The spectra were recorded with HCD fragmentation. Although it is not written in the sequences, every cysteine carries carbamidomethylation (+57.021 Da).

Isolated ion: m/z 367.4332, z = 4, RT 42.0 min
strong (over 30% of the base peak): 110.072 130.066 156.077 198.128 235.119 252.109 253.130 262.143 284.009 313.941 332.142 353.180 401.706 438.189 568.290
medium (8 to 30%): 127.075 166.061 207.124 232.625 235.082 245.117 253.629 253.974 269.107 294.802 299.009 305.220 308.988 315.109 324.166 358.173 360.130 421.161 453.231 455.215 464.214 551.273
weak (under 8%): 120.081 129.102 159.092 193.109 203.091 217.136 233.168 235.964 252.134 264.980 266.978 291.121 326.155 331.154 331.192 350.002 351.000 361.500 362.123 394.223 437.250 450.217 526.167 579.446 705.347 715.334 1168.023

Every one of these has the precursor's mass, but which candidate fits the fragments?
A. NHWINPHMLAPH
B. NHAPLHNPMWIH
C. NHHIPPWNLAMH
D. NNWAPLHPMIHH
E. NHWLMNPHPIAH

Answer: A
Number of matched b and y ions: 12 for A, 2 for B, 2 for C, 1 for D and 5 for E.

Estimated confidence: 0.99
Peak identities: 235.12 y2-H2O, 252.11 b2, 253.13 y2, 110.07 H immonium, 438.19 b3, 156.08 y1, 353.18 y6++, 401.71 y7++, 568.29 y5, 235.08 b2-NH3, 324.17 y3, 551.27 b4, 269.11 int(HM), 453.23 int(HMLA), 421.16 b3-NH3, 159.09 W immonium, 705.35 y6, 450.22 b7++, 437.25 y4